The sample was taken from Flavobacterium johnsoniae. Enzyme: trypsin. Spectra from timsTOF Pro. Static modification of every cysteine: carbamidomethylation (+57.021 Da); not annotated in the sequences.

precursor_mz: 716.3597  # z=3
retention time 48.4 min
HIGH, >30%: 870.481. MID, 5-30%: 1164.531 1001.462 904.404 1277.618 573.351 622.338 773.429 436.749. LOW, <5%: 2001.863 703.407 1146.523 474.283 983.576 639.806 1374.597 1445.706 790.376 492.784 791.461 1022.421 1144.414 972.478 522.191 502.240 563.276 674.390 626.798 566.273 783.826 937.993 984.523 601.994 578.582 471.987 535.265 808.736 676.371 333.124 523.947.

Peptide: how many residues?
It contains 18 residues.

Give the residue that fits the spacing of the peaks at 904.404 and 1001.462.
The two peaks differ by 97.058; this matches proline (P), residue mass 97.053.

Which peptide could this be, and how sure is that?
1. KAFDTPEDPYLPAEVLWR	90%

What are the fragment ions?
y3 +LWR 474.28, y4 +V 573.35, y6 +AE 773.43, y7 +P 870.48, y8 +L 983.58, y10 2+ +PY 622.34, b5 563.28, b8 +PED 904.40, b9 +P 1001.46, b10 +Y 1164.53, b11 +L 1277.62, b13 +PA 1445.71, b10-H2O 1146.52

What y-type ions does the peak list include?
y3, y4, y6, y7, y8 and y10.

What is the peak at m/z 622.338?
m/z 622.338 is assigned as y10 2+, that is, the last 10 residues (PYLPAEVLWR), charge 2+.